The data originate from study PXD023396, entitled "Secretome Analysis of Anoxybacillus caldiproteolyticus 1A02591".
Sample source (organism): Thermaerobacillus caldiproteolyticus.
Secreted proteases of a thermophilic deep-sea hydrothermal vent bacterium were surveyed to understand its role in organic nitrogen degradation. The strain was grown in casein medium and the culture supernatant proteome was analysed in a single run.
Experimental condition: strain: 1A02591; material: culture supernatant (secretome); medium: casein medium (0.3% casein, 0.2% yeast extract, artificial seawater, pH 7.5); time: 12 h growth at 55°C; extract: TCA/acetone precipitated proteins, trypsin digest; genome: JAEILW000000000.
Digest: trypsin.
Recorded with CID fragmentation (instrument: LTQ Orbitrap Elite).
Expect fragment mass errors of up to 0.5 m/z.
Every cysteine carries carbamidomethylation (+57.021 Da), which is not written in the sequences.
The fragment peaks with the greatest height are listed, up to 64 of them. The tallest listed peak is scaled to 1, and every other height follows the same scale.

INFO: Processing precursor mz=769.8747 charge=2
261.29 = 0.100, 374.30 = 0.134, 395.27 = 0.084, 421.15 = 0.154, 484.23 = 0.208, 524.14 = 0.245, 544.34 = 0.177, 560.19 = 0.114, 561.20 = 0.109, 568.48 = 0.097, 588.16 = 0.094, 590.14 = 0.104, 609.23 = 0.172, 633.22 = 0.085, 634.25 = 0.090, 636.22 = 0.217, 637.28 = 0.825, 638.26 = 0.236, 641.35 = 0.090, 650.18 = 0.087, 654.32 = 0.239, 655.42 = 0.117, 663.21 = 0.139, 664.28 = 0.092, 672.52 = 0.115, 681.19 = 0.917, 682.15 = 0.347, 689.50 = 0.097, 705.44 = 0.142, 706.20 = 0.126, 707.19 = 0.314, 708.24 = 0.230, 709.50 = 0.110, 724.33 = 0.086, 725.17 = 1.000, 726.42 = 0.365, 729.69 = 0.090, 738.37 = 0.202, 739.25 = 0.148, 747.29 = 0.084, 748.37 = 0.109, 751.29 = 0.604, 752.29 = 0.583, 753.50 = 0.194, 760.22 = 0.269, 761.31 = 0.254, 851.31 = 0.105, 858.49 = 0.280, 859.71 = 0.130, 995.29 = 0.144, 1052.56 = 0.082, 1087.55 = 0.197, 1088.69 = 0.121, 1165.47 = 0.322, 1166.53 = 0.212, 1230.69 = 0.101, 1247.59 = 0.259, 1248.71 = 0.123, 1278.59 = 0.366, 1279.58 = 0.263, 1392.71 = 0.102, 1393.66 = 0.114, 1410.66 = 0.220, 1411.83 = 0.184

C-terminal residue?
Lysine, written K.

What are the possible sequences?
KYCGGDWQGIINK
Certainty: confident, 99%

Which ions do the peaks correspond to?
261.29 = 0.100 y2, 374.30 = 0.134 y3, 395.27 = 0.084 n/a, 421.15 = 0.154 n/a, 484.23 = 0.208 n/a, 524.14 = 0.245 n/a, 544.34 = 0.177 y5, 560.19 = 0.114 n/a, 561.20 = 0.109 n/a, 568.48 = 0.097 n/a, 588.16 = 0.094 n/a, 590.14 = 0.104 n/a, 609.23 = 0.172 n/a, 633.22 = 0.085 n/a, 634.25 = 0.090 n/a, 636.22 = 0.217 n/a, 637.28 = 0.825 n/a, 638.26 = 0.236 n/a, 641.35 = 0.090 n/a, 650.18 = 0.087 n/a, 654.32 = 0.239 n/a, 655.42 = 0.117 n/a, 663.21 = 0.139 b6-18, 664.28 = 0.092 n/a, 672.52 = 0.115 y6, 681.19 = 0.917 b6, 682.15 = 0.347 b6 isotope, 689.50 = 0.097 n/a, 705.44 = 0.142 n/a, 706.20 = 0.126 n/a, 707.19 = 0.314 n/a, 708.24 = 0.230 n/a, 709.50 = 0.110 n/a, 724.33 = 0.086 n/a, 725.17 = 1.000 n/a, 726.42 = 0.365 n/a, 729.69 = 0.090 n/a, 738.37 = 0.202 n/a, 739.25 = 0.148 n/a, 747.29 = 0.084 n/a, 748.37 = 0.109 n/a, 751.29 = 0.604 n/a, 752.29 = 0.583 n/a, 753.50 = 0.194 n/a, 760.22 = 0.269 n/a, 761.31 = 0.254 n/a, 851.31 = 0.105 n/a, 858.49 = 0.280 y7, 859.71 = 0.130 n/a, 995.29 = 0.144 b8, 1052.56 = 0.082 b9, 1087.55 = 0.197 y10, 1088.69 = 0.121 y10 isotope, 1165.47 = 0.322 b10, 1166.53 = 0.212 b10 isotope, 1230.69 = 0.101 n/a, 1247.59 = 0.259 y11, 1248.71 = 0.123 y11 isotope, 1278.59 = 0.366 b11, 1279.58 = 0.263 b11 isotope, 1392.71 = 0.102 b12, 1393.66 = 0.114 y12-17, 1410.66 = 0.220 y12, 1411.83 = 0.184 y12 isotope